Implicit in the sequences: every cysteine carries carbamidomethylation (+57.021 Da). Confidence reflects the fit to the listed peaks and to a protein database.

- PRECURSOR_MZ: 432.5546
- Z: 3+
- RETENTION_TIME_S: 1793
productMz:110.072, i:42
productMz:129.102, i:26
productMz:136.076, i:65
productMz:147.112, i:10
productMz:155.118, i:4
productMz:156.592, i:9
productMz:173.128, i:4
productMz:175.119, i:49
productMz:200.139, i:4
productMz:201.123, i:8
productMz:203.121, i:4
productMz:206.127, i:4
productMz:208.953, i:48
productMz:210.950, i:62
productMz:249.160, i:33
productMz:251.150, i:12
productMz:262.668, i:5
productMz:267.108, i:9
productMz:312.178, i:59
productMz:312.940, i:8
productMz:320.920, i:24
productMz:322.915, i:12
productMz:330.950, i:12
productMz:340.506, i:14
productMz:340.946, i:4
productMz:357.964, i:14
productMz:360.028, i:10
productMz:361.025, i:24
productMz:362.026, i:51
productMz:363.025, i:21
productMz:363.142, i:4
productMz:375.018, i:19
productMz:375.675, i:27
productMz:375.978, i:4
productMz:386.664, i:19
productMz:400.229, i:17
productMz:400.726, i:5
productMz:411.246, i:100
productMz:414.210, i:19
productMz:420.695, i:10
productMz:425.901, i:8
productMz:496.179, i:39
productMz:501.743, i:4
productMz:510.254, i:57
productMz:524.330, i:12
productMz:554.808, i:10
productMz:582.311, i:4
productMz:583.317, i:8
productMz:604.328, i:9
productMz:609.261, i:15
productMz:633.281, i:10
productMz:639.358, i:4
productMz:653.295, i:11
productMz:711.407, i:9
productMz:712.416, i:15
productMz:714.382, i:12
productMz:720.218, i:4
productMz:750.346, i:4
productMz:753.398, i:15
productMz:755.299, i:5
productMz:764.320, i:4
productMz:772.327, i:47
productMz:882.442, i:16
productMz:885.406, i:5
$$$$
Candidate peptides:
#1 YLHDNQ(+0.98)IVHR (80%)
#2 YLHDN(+0.98)QIVHR (20%)
The doubt is over which residue is modified.
Protein: Mitogen-activated protein kinase kinase kinase 5 (MAP3K5, Q99683)
Protein positions: 793-802
Organism: Homo sapiens
Peak identities (best match): y3 411.246, imm. Y 136.076, y2 312.178, y8^2 510.254, y1 175.119, b6 772.327, imm. H 110.072, internal HDNQ(+0.98) 496.179, a2 249.160, b6^2 386.664, b3 414.210, y7 882.442, y8^3 340.506, y4 524.330, internal LH 251.150, y2^2 156.592, b7 885.406, y4^2 262.668, b6-NH3 755.299, y3^2 206.127, y8-NH3^2 501.743

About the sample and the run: The sample was obtained from Homo sapiens. Enzymatic digestion was performed using trypsin. The fragments were produced by HCD.